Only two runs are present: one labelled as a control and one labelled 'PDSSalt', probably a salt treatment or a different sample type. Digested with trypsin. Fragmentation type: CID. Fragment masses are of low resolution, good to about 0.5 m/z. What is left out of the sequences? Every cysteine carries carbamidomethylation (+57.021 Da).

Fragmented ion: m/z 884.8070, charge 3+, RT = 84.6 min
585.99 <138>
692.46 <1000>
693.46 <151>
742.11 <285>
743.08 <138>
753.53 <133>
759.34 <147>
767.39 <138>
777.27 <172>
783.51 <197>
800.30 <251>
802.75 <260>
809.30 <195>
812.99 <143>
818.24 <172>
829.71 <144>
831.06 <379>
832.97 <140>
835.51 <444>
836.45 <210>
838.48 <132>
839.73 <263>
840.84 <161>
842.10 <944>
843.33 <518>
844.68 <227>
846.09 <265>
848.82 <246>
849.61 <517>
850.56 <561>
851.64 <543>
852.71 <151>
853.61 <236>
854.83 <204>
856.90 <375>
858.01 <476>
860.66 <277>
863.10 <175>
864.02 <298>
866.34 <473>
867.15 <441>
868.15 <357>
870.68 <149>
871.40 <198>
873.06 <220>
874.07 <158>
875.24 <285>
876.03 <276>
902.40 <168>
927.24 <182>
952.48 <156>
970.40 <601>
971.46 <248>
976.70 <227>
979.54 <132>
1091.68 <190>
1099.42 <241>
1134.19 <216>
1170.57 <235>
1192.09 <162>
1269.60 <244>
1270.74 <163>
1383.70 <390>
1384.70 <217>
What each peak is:
1383.70: y12
692.46: y12^2
742.11: y13^2 +V
777.27: y14^2 +A
842.10: y15^2 +E
927.24: y17^2 +AV
976.70: y18^2 +V
1134.19: y21^2 +TDV
800.30: b8
871.40: b9 +A
970.40: b10 +V
1099.42: b11 +E
1170.57: b12 +A
585.99: b12^2
1269.60: b13 +V
952.48: b10-18
971.46: b10 isotope
1270.74: b13 isotope
1384.70: y12 isotope
Likeliest peptide: ANSITDVVAVEAVPLDQIDQSLVQK
Match confidence: 90%
Mods: none; Molecular formula: C115H194N30O41